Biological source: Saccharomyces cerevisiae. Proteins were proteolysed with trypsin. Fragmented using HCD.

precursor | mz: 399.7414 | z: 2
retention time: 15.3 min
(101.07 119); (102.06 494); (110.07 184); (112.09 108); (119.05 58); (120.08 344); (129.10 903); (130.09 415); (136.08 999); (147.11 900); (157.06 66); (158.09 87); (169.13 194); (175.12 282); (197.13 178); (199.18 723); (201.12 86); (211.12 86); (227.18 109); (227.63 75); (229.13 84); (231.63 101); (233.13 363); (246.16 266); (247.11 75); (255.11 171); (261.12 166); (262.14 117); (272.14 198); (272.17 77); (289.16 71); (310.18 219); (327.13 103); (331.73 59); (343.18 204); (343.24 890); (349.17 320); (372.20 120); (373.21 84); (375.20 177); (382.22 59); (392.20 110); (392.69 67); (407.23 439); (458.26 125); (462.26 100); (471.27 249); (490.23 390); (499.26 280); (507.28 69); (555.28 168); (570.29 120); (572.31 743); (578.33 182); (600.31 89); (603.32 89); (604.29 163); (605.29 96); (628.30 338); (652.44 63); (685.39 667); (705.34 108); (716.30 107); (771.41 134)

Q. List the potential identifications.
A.
1. IINDPVK, confident, 99%

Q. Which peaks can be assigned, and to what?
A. 129.10: y1-18, 130.09: y1-17, 147.11: y1, 199.18: a2, 227.18: b2, 327.13: internal-NDP, 343.24: y3, 458.26: y4, 555.28: y5-17, 572.31: y5, 685.39: y6

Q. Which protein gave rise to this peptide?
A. Ribosome assembly protein RSM22, mitochondrial (RSM22, P36056), residues 497 to 503.